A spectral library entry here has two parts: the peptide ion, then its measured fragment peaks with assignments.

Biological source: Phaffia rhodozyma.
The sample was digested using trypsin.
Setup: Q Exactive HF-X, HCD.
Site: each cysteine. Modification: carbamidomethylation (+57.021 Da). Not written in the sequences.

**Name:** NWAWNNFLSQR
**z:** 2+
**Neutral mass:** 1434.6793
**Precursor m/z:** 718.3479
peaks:
• 118.2776: 36
• 120.0810: 145 imm(F)
• 126.1703: 37
• 130.0651: 305
• 132.0808: 52
• 136.0756: 80
• 142.0611: 105
• 147.1128: 35
• 159.0917: 400 imm(W)
• 169.0760: 87
• 175.1189: 181 y1
• 184.0732: 281
• 187.0866: 109
• 187.1441: 35
• 191.1179: 42
• 201.1236: 71 LS internal
• 215.1391: 40
• 216.0976: 61 SQ internal
• 219.1126: 36
• 221.1287: 48
• 227.1024: 73
• 229.1182: 80
• 239.0808: 39
• 243.1089: 87
• 256.1078: 160
• 258.1236: 74 WA internal
• 260.1392: 140
• 267.0765: 37
• 268.1077: 69
• 273.1344: 967 a2
• 283.1188: 100 b2-H2O
• 284.1028: 305 b2-NH3
• 288.1339: 157
• 301.1294: 828 b2
• 303.1773: 60 y2
• 355.1389: 76 b3-NH3
• 372.1664: 598 b3
• 376.1869: 39
• 390.2093: 298 y3
• 417.1765: 63
• 488.2143: 49
• 503.2937: 188 y4
• 650.3619: 147 y5
• 658.3480: 92
• 666.3170: 64
• 709.8343: 41 precursor-NH3 2+
• 764.4046: 220 y6
• 777.4244: 91
• 834.4468: 236
• 859.4645: 40
• 861.4189: 68 y7-NH3
• 878.4478: 601 y7
• 946.4942: 80
• 947.5264: 83
• 1018.5661: 81
• 1047.4994: 82 y8-NH3
• 1059.5844: 56
• 1064.5267: 896 y8
• 1087.6599: 35
• 1088.6628: 41
• 1118.5375: 93 y9-NH3
• 1135.5638: 999 y9
• 1147.6115: 91
• 1202.5671: 65
ID confidence: very high, 99%

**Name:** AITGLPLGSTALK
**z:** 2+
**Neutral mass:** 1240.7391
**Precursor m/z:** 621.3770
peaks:
• 110.0714: 104
• 120.0808: 349
• 129.1022: 199 y1-H2O
• 130.0861: 57 y1-NH3
• 133.0857: 85
• 136.0757: 202
• 145.0494: 81
• 147.1126: 61 y1
• 157.1334: 396 a2
• 159.0763: 51
• 159.0915: 98
• 169.0971: 70
• 175.1190: 116
• 184.0730: 57
• 185.1282: 219 b2
• 187.1436: 58
• 191.1173: 52
• 200.1020: 49
• 205.0971: 217
• 216.0976: 84
• 230.1134: 61
• 249.0984: 62
• 253.1909: 60
• 254.1499: 131 ITG-H2O internal
• 256.7921: 50
• 259.1431: 50
• 262.1507: 418
• 271.1765: 190
• 272.1595: 151 ITG internal
• 286.1756: 57 b3
• 299.1714: 60
• 315.1660: 69
• 325.1866: 193 b4-H2O
• 330.1405: 74
• 343.1973: 317 b4
• 370.2442: 93
• 393.7396: 219 y8 2+
• 410.2751: 50
• 428.2852: 87 a5
• 438.2701: 58 b5-H2O
• 456.2794: 51 b5
• 496.2546: 67
• 514.2238: 49
• 527.2830: 50 PLGSTA internal
• 531.2514: 519
• 576.3326: 102 y6
• 603.2862: 83
• 604.2712: 57
• 661.3403: 207
• 717.3293: 258
• 768.4600: 59 y8-H2O
• 774.4224: 192
• 786.4708: 999 y8
• 790.4417: 73
• 813.4429: 62
• 873.4926: 244
• 880.3912: 82
• 937.4156: 261
• 956.5806: 100 y10
• 972.5610: 315
• 1057.6274: 202 y11
• 1177.4861: 66
• 1178.0431: 53
• 1181.3877: 62
ID confidence: very high, 99%